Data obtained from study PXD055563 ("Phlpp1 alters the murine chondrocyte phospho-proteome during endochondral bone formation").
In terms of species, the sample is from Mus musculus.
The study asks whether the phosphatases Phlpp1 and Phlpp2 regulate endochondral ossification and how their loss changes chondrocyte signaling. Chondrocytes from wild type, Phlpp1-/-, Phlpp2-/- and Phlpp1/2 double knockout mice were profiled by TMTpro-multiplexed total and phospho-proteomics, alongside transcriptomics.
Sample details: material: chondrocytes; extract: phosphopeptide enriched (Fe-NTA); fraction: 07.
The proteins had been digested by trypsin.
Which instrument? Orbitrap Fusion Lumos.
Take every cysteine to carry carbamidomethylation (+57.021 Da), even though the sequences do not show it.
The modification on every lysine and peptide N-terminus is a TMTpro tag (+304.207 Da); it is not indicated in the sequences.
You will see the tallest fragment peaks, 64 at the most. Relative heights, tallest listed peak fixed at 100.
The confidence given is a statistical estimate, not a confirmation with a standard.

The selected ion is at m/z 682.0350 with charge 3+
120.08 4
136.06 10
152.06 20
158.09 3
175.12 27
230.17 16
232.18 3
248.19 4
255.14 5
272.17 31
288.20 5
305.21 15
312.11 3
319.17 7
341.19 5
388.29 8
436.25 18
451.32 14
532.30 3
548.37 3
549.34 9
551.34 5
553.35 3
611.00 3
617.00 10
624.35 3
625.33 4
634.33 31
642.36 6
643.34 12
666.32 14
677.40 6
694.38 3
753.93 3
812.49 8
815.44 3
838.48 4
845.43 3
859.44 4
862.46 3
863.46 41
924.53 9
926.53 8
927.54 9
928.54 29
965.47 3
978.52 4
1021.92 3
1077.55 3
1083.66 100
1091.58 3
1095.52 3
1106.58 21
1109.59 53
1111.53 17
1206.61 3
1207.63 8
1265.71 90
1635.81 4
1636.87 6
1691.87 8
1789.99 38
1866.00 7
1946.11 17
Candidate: MLQADPNKVS[+79.9663]PR [99%]
Modified residues: phosphorylation on S10
Bonds covered: 7 of 11
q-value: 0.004
Protein match: RNA-splicing ligase RtcB homolog (Rtcb, Q99LF4)
Species: Mus musculus
Fragment ions: 175.12 is y1+ | 272.17 is y2+ | 436.25 is b1+ | 549.34 is b2+ | 677.40 is b3+ | 863.46 is b5+ | 753.93 is b8++ | 158.09 is y1-NH3+ | 255.14 is y2-NH3+ | 341.19 is y3-H3PO4+ | 1083.66 is y7-H3PO4+ | 305.21 is tag ion